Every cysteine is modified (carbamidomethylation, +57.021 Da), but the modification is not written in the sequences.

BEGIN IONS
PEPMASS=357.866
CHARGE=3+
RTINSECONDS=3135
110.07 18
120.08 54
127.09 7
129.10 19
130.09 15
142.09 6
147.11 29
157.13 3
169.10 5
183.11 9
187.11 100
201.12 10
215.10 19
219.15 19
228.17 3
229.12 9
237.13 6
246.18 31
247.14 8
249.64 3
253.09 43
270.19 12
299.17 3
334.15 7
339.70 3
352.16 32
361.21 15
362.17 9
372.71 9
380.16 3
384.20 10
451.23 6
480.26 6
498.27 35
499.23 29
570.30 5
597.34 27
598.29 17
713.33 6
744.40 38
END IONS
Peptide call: LDVFVHDVK - secure, 99%
Calculated monoisotopic mass: 1070.5760 Da
Bond coverage: 7 of 8
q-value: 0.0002
Protein: Acetate kinase (ackA, A0A857DHN5)
Taxon: Dehalobacter restrictus
Neutral mass: 1070.576 Da
Peptide ends: one end was not made by the enzyme
Stretches of unproven order: L1-D2
Fragment matches:
ion	m/z
y1 +K	147.11
y2 +V	246.18
y3 +D	361.21
y4 +H	498.27
y4++	249.64
y5 +V	597.34
y5++	299.17
y6 +F	744.40
y6++	372.71
b2 +LD	229.12
y1-H2O	129.10
y1-NH3	130.09
y2-H2O	228.17
y4-H2O	480.26
a2	201.12
int. DV-CO	187.11
int. DV	215.10
int. VF-CO	219.15
int. VH	237.13
int. VF	247.14
int. HD	253.09
int. VHD	352.16
int. DVF	362.17
int. FVH	384.20
int. VHDV	451.23
int. FVHD	499.23
imm(H)	110.07
imm(F)	120.08

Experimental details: The sample was prepared from Dehalobacter restrictus. Proteolysis was carried out with trypsin. Instrument = Orbitrap Exploris 480; fragmentation = HCD.